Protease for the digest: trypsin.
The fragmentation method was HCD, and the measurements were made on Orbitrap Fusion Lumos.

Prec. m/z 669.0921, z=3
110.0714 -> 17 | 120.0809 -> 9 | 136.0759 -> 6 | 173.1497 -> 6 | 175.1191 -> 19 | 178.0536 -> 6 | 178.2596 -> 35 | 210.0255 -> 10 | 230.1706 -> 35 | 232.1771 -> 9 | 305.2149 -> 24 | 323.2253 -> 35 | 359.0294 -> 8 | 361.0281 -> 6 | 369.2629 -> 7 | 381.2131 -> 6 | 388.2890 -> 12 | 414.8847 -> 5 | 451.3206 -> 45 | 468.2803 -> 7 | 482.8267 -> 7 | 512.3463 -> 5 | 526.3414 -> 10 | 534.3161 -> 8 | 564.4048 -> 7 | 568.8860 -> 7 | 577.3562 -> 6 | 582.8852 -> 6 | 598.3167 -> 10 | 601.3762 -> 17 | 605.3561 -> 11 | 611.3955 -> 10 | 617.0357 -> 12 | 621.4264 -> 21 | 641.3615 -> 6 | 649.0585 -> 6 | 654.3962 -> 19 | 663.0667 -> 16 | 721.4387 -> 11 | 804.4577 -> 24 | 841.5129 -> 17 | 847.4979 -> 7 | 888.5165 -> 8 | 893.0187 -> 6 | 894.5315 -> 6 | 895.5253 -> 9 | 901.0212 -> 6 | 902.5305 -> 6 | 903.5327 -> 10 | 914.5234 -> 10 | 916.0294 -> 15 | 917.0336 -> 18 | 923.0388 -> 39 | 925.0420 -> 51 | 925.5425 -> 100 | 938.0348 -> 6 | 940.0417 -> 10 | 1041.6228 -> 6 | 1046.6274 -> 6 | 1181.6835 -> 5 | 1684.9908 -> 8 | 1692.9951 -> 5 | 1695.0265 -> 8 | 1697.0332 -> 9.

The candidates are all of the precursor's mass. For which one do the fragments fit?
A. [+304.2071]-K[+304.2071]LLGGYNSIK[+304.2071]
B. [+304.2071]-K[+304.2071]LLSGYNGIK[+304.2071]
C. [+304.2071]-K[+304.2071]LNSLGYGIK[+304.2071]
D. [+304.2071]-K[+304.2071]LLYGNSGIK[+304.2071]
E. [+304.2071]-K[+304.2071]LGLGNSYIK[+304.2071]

C fits best. The counts of b and y ions that match are 4 for A, 5 for B, 11 for C, 5 for D and 4 for E.

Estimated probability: 99%
Fragment assignments: y1 (451.3206), intact tag (305.2149), y3 (621.4264), y5 (841.5129), b8^2+ (721.4387), b4^2+ (526.3414), b6^2+ (611.3955), b1^2+ (369.2629), y2 (564.4048), b3^2+ (482.8267), Imm-Y (136.0759), y7 (1041.6228), b5^2+ (582.8852)